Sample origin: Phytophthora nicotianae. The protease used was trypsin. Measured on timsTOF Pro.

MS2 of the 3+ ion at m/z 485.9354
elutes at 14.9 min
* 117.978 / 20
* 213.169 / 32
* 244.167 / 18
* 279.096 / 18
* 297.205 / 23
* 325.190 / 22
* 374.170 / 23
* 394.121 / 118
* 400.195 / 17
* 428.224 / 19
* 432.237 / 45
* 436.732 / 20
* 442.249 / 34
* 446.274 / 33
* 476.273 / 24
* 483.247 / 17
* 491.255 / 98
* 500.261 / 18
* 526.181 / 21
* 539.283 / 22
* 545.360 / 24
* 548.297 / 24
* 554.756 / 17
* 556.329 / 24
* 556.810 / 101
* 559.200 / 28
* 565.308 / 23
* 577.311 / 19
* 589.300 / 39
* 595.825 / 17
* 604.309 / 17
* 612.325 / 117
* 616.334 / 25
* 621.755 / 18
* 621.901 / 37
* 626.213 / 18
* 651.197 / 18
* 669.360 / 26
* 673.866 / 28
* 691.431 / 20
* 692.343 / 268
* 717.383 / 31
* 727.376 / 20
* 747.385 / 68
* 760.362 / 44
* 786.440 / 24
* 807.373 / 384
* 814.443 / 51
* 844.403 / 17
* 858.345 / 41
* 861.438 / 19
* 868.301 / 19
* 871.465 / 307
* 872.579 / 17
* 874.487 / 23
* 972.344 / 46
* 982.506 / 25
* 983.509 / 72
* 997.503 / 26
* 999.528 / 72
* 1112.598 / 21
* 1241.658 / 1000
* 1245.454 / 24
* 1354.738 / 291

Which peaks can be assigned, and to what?
b9-NH3++ 483.247
y9-H2O++ 491.255
y9++ 500.261
y10-NH3++ 548.297
y10++ 556.810
y5 589.300
y11-H2O++ 612.325
y12-NH3++ 669.360
y6 717.383
y7 814.443
y8 871.465
b9 982.506
y9 999.528
y10 1112.598
y11 1241.658
y12 1354.738

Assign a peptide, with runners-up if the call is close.
TLEIQGPKDEVAR [0.99]